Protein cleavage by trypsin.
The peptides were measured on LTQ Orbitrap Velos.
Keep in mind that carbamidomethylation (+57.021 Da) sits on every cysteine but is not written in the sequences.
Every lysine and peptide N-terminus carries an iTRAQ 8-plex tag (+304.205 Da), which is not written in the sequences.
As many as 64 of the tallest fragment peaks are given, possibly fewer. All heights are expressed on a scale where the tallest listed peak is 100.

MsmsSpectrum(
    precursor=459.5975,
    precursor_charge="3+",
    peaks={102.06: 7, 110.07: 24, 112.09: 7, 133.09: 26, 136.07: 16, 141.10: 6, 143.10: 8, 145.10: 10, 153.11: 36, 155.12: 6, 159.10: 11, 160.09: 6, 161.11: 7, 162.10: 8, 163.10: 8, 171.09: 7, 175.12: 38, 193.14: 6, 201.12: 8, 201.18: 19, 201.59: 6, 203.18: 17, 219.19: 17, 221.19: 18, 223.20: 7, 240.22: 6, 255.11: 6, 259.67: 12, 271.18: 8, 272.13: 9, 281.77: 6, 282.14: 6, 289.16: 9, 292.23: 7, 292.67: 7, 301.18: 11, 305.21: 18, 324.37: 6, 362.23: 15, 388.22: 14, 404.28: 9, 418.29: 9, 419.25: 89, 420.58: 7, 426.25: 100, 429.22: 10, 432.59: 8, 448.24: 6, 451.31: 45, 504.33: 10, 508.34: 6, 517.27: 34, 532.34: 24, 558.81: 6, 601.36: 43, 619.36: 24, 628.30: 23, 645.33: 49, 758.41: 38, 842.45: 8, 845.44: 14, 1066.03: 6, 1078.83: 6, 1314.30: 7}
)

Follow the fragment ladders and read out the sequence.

The precursor appears at m/z 459.5975 with charge 3+; its neutral mass is 1375.771 Da.

The y ions, taken from the C-terminus, build up from water plus a proton (19.018):
y1 175.12: +156.10 = R
y2 289.16: +114.04 = N
y3 388.22: +99.06 = V
y4 517.27: +129.05 = E
y5 645.33: +128.06 = Q
y6 758.41: +113.08 = L/I
y7 845.44: +87.03 = S
Mass difference, last y ion to MH+: 531.34 = a mass that would fit A + R, or L/I + N, or Q + V, after taking off the terminal +304.21

Starting from a proton (1.007), the b series reads from the N-terminus:
b1 419.25: +418.24 = N with the terminal +304.21
b2 532.34: +113.09 = L/I
b3 619.36: +87.02 = S

The peptide in the match is NLSLQEVNR, at 1375.773 Da by calculation. The masses do not tell L from I, so that choice is not read from the ladders.

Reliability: confident
Fragment assignments: 102.06 immonium E, 112.09 immonium R-NH3, 175.12 y1, 272.13 y2-NH3, 289.16 y2, 305.21 tag ion, 388.22 y3, 419.25 b1, 517.27 y4, 532.34 b2, 601.36 b3-H2O, 619.36 b3, 628.30 y5-NH3, 645.33 y5, 758.41 y6, 845.44 y7